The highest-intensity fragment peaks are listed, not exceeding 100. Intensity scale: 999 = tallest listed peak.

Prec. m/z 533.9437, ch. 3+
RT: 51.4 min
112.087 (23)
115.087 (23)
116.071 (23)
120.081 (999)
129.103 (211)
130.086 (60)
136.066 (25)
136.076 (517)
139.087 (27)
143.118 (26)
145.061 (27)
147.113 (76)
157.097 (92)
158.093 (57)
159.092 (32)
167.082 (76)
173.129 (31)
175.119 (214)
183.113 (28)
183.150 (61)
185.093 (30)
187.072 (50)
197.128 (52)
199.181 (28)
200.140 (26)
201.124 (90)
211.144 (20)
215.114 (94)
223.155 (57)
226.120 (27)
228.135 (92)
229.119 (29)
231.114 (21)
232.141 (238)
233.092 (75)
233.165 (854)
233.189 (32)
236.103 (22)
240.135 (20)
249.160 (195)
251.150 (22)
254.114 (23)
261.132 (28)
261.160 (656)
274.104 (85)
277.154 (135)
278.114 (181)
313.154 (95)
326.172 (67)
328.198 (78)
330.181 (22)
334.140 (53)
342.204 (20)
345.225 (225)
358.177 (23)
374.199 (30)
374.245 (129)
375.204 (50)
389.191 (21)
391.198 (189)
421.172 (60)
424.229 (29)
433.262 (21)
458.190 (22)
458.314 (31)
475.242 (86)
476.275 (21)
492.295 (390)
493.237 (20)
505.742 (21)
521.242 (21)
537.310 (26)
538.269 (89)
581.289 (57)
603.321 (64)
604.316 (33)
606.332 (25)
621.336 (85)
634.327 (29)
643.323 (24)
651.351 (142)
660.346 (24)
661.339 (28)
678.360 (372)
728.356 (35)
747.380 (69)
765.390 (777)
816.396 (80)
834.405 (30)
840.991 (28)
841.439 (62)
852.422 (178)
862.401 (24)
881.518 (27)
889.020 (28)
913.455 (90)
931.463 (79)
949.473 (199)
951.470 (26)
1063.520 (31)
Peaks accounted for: 112.087 = imm(R-17), 120.081 = imm(F), 136.076 = imm(Y), 145.061 = SG internal, 157.097 = PS-28 internal, 158.093 = y1-17, 167.082 = PS-18 internal, 175.119 = y1, 185.093 = PS internal, 187.072 = GE internal, 215.114 = y2-17, 232.141 = y2, 233.165 = a2, 249.160 = IY-28 internal, 261.160 = b2, 274.104 = SGE internal, 277.154 = IY internal, 278.114 = YN internal, 328.198 = y3-17, 334.140 = GEF internal, 345.225 = y3, 374.245 = b3, 391.198 = IYN internal, 421.172 = SGEF internal, 458.190 = PSSGE internal, 475.242 = y9(2+), 492.295 = y4, 537.310 = b4, 538.269 = FIYN internal, 603.321 = y5-18, 604.316 = y5-17, 621.336 = y5, 634.327 = b5-17, 651.351 = b5, 660.346 = y6-18, 678.360 = y6, 747.380 = y7-18, 765.390 = y7, 834.405 = y8-18, 852.422 = y8, 931.463 = y9-18, 949.473 = y9, 1063.520 = y10
Best hit: LFIYNPSSGEFLGR, firm
Elemental formula: C75H110N18O21
Calculated monoisotopic mass: 1598.8093 Da
Precursor error: -0.0 ppm
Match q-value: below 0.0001
Protein: Sodium/potassium-transporting ATPase subunit beta-3 (Atp1b3, P97370)
Organism: Mus musculus
Neutral mass: 1598.809 Da
Order not shown by the fragments: L1-F2

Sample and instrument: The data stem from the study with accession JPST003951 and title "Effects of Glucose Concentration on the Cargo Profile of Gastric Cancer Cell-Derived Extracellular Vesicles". organism=Mus musculus. Sample conditions: strain: GAN-KP gastric cancer cells; material: extracellular vesicles from conditioned medium. Digest: trypsin. Mass spectrometer: Q Exactive.